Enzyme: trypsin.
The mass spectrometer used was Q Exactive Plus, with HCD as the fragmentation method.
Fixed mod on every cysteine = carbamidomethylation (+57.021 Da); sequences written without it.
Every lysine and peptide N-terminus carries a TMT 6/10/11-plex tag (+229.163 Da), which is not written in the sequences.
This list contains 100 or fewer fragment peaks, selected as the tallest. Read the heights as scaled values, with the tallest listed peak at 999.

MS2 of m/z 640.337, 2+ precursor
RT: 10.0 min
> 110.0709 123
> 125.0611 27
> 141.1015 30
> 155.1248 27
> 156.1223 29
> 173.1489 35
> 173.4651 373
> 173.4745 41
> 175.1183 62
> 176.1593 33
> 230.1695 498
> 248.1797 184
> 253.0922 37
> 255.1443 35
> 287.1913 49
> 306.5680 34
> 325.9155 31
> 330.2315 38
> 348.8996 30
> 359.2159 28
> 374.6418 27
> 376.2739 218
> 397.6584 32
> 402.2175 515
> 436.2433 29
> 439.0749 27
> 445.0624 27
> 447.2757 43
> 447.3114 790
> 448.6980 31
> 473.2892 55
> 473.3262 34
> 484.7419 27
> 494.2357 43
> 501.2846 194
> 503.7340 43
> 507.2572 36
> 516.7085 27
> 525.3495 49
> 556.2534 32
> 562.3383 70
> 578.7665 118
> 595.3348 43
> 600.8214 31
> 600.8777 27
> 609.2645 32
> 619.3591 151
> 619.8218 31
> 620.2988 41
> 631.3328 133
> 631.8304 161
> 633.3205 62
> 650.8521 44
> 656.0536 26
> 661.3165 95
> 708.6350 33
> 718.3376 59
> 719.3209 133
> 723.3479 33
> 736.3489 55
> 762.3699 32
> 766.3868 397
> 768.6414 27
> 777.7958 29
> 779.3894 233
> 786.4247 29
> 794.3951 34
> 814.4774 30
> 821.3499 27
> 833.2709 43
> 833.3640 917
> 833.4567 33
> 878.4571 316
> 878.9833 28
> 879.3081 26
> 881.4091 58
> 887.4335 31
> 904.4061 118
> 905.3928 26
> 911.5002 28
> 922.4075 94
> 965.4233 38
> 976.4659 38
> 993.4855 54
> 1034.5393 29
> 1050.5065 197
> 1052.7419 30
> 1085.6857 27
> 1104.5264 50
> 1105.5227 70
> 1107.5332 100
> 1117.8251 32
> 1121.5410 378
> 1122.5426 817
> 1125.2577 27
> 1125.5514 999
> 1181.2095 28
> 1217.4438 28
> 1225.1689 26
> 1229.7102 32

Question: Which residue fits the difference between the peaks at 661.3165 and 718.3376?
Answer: The two peaks differ by 57.0211; this matches glycine (G), residue mass 57.0215.

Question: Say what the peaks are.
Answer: 230.1695 = cleaved tag, 287.1913 = b1, 376.2739 = y1, 402.2175 = b2, 447.3114 = y2, 473.2892 = a3, 501.2846 = b3, 562.3383 = y3, 619.3591 = y4, 631.3328 = parent-H2O++, 631.8304 = parent-NH3++, 633.3205 = a4, 661.3165 = b4, 718.3376 = b5, 762.3699 = y5-NH3, 779.3894 = y5, 833.3640 = b6, 878.4571 = y6, 904.4061 = b7, 976.4659 = y7-NH3, 993.4855 = y7

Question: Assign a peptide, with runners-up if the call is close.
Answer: {"GN[Deamidated]VCGDAK": "99%"}

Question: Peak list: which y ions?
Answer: y1, y2, y3, y4, y5, y6 and y7.

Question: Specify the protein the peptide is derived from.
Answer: Elongation factor 1-alpha (CTHT_0012210, G0S136, Chaetomium thermophilum), residues 322 to 329.